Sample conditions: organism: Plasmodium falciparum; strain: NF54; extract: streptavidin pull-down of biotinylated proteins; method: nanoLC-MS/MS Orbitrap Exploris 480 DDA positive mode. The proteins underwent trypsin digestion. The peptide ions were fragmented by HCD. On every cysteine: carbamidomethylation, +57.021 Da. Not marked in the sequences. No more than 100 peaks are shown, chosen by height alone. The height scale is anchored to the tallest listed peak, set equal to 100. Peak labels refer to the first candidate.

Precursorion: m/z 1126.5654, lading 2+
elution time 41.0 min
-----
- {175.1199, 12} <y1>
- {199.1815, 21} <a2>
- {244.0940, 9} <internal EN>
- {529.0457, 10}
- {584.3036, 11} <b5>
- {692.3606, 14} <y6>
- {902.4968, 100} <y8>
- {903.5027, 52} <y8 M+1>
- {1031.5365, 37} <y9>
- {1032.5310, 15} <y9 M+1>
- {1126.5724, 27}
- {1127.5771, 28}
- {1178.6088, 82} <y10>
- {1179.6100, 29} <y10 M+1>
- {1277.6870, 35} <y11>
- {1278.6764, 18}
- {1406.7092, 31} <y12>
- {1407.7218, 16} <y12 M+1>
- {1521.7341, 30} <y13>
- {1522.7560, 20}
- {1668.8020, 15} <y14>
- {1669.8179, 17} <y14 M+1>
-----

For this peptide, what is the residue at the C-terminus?
R, arginine.

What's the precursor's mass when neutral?
From (m/z − 1.00728) × 2 we get 2251.116 Da.

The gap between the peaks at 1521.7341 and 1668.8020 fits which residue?
Difference 147.0679, in line with phenylalanine (F) (residue mass 147.0684).

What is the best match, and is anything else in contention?
LIENNFDEVFEPLTSESLR
Estimated probability: 0.99

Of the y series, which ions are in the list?
y1, y6, y8, y9, y10, y11, y12, y13 and y14.